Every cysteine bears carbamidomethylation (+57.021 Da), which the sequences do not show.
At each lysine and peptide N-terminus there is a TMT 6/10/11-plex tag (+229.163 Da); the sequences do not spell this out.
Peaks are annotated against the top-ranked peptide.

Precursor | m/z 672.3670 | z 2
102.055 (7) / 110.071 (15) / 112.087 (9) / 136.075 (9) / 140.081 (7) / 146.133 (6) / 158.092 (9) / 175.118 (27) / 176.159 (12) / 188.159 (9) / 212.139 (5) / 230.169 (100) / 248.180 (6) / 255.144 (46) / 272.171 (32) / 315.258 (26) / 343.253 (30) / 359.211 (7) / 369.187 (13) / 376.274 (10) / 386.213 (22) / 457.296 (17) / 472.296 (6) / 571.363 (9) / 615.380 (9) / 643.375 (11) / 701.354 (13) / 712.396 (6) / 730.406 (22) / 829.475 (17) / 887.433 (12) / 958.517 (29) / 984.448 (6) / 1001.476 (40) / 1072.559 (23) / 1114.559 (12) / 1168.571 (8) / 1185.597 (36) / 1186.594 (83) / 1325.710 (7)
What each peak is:
m/z 102.055: imm. E
m/z 112.087: imm. R-NH3
m/z 158.092: y1-NH3
m/z 175.118: y1
m/z 230.169: tag ion
m/z 255.144: y2-NH3
m/z 272.171: y2
m/z 315.258: a1
m/z 343.253: b1
m/z 369.187: y3-NH3
m/z 386.213: y3
m/z 457.296: b2
m/z 615.380: a3
m/z 643.375: b3
m/z 701.354: y6
m/z 712.396: b4-H2O
m/z 730.406: b4
m/z 829.475: b5
m/z 887.433: y7
m/z 958.517: b6
m/z 984.448: y8-NH3
m/z 1001.476: y8
m/z 1072.559: b7
Peptide: INWSVENPR 0.99
Mods: only the fixed ones; Chemical formula: C57[13C]4H95N16[15N]O17; Mass error: -0.1 ppm; Matched intensity: 68%; Cleavages seen: 8 of 8; From protein: Staphylococcal nuclease domain-containing protein 1 (NEMVEDRAFT_v1g183195, A7RXU0); Protein positions: 166-174; Species: Nematostella vectensis; Order not fixed by the main ion series: none

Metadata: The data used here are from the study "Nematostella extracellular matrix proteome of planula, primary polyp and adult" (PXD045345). This one is from Nematostella vectensis. Conditions of this sample: material: decellularized mesoglea (extracellular matrix). The proteins underwent trypsin digestion. MS/MS acquired on Q Exactive.